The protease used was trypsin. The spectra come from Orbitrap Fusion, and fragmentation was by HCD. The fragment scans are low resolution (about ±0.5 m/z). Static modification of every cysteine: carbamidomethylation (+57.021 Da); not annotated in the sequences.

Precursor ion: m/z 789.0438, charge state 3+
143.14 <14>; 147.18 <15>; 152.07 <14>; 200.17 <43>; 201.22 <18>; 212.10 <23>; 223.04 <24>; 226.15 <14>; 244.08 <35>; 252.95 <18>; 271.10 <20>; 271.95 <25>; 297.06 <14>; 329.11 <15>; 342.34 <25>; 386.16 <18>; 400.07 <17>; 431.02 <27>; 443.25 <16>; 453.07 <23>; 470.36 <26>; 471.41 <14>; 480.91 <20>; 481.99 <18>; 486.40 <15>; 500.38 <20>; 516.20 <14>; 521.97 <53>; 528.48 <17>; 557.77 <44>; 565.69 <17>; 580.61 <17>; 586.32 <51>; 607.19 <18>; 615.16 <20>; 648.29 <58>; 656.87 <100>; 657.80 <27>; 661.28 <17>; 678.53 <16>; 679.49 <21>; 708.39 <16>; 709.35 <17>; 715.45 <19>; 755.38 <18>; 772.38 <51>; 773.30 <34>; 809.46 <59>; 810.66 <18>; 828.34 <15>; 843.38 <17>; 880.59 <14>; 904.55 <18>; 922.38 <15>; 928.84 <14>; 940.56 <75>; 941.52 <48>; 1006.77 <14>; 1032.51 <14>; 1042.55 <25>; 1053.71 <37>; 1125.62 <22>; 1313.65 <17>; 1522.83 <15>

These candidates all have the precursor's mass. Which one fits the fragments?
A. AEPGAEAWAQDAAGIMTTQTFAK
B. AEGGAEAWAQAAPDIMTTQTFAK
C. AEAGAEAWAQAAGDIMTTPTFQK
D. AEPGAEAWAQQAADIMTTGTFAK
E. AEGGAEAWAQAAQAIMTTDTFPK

E, sequence AEGGAEAWAQAAQAIMTTDTFPK. The b and y ions that match come to 2 for A, 8 for B, 6 for C, 2 for D and 15 for E.

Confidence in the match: 0.99
Peaks accounted for: y1 (147.18) | y2-H2O (226.15) | y2 (244.08) | b5 (386.16) | b10++ (486.40) | b11++ (521.97) | b7 (586.32) | b14++ (656.87) | y6 (708.39) | b8 (772.38) | y7 (809.46) | b9 (843.38) | y8 (940.56) | y8 iso1 (941.52) | b11 (1042.55) | y9 (1053.71) | y14 (1522.83)